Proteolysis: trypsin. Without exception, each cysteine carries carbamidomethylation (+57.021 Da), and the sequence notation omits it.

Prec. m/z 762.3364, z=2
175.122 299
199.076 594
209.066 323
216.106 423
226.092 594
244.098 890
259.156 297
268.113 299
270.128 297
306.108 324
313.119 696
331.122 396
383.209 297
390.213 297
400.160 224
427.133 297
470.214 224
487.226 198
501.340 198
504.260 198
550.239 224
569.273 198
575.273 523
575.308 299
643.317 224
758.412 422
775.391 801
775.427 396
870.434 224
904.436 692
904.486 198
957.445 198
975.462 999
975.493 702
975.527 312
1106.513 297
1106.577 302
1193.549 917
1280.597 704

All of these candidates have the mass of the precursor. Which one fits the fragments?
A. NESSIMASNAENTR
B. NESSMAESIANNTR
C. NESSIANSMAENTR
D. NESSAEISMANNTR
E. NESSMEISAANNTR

B fits best.

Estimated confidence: 99%
Labelled peaks:
| m/z | ion |
|---|---|
| 175.122 | y1 |
| 313.119 | b3-18 |
| 331.122 | b3 |
| 390.213 | y3 |
| 487.226 | y4-17 |
| 504.260 | y4 |
| 775.391 | y7 |
| 904.436 | y8 |
| 975.493 | y9 |
| 1106.513 | y10 |
| 1193.549 | y11 |
| 1280.597 | y12 |